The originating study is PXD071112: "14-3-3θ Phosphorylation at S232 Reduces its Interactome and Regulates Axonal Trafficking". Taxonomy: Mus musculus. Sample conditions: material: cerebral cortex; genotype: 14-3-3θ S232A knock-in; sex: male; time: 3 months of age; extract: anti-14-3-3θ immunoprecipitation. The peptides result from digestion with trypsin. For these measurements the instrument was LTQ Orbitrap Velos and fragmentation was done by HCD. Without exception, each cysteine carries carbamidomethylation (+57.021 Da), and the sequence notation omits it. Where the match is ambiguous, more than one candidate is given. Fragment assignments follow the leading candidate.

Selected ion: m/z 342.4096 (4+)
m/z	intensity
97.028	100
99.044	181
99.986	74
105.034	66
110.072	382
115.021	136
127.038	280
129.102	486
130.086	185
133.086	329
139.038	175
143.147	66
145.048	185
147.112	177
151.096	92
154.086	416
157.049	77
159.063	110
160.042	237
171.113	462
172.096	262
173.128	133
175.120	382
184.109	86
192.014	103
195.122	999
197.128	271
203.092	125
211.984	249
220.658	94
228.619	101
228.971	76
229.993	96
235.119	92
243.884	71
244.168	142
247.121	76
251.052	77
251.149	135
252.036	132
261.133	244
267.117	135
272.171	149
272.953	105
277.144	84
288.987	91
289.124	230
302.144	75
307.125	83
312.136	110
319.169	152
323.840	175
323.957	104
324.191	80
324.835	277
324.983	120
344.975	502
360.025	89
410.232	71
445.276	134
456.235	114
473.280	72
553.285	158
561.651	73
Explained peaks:
ion	m/z
y1 +R	175.12
y3 +SG	319.17
y4 +H	456.24
y4^2+	228.62
y5 +P	553.29
y5^2+	277.14
b2 +LH	251.15
y3-17	302.14
imm(H)	110.07
Candidates, best first:
1. LHGEETM[Oxidation]PHSGR (good)
PTMs: oxidation on M7; Elemental formula: C55H87N19O20S; Precursor error: -0.2 ppm; Matched intensity: 14%; Backbone bonds with an ion: 5 of 11; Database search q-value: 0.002; Protein: Voltage-gated inwardly rectifying potassium channel KCNH7 (Kcnh7, Q9ER47); Residues: 964-975; Neutral mass: 1365.609 Da